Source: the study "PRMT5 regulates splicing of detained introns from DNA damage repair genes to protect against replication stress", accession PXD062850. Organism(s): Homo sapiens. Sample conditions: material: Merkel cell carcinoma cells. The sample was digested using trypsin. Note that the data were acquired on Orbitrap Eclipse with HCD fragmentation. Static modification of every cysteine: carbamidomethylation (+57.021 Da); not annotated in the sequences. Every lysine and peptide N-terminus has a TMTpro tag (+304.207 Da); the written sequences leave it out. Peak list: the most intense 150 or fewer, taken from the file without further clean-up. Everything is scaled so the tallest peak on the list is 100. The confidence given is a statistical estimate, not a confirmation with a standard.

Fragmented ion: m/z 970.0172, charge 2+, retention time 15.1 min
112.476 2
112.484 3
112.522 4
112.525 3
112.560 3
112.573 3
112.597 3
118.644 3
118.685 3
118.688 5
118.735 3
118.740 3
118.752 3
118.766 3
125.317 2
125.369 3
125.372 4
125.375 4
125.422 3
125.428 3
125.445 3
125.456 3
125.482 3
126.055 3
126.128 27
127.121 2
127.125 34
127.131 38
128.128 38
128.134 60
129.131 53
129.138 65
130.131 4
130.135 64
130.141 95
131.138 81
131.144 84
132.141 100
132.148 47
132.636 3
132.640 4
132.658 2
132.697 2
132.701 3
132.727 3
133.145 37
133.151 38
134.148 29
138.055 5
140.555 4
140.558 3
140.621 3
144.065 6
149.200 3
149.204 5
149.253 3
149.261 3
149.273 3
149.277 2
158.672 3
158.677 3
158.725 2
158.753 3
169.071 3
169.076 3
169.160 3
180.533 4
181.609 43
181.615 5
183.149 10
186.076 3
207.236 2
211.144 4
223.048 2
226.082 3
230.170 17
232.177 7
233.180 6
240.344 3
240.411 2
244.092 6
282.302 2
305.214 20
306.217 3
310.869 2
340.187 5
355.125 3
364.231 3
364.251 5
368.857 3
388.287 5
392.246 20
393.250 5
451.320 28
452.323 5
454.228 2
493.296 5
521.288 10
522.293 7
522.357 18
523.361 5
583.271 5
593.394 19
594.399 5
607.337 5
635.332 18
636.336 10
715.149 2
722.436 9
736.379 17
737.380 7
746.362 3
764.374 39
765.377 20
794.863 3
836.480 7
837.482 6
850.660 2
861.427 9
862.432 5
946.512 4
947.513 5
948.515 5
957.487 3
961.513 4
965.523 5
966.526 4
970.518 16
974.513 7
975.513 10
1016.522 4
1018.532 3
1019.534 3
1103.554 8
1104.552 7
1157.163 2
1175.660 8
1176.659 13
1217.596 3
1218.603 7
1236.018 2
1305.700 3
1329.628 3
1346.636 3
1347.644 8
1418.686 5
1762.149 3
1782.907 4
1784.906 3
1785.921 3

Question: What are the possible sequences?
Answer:
#1 SENEPIENEAAK (confidence 99%)

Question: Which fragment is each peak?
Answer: y1 (451.320), y2 (522.357), y3 (593.394), y4 (722.436), y5 (836.480), y6 (965.523), y8 (1175.660), b1 (392.246), b2 (521.288), b3 (635.332), b4 (764.374), b5 (861.427), b6 (974.513), b7 (1103.554), b8 (1217.596), b9 (1346.636), y6-H2O (947.513), b4-H2O (746.362), b6-NH3 (957.487), a1 (364.251), a2 (493.296), a3 (607.337), a4 (736.379), a6 (946.512), internal PI-CO (183.149), internal PI (211.144), internal EN-H2O (226.082), internal EN (244.092), internal EPI (340.187), internal NEPI (454.228), internal PIENE (583.271), intact tag (305.214), tag reporter (126.128), tag reporter (127.121), tag reporter (127.125), tag reporter (127.131), tag reporter (128.128), tag reporter (128.134), tag reporter (129.131), tag reporter (129.138), tag reporter (130.131), tag reporter (130.135), tag reporter (130.141), tag reporter (131.138), tag reporter (131.144), tag reporter (132.141), tag reporter (132.148), tag reporter (133.145), tag reporter (133.151), tag reporter (134.148), intact tag 13C (306.217), b1 13C (393.250), y1 13C (452.323), b2 13C (522.293), y2 13C (523.361), y3 13C (594.399), b3 13C (636.336), a4 13C (737.380), b4 13C (765.377), y5 13C (837.482), b5 13C (862.432), y6-H2O 13C (948.515), y6 13C (966.526), b7 13C (1104.552)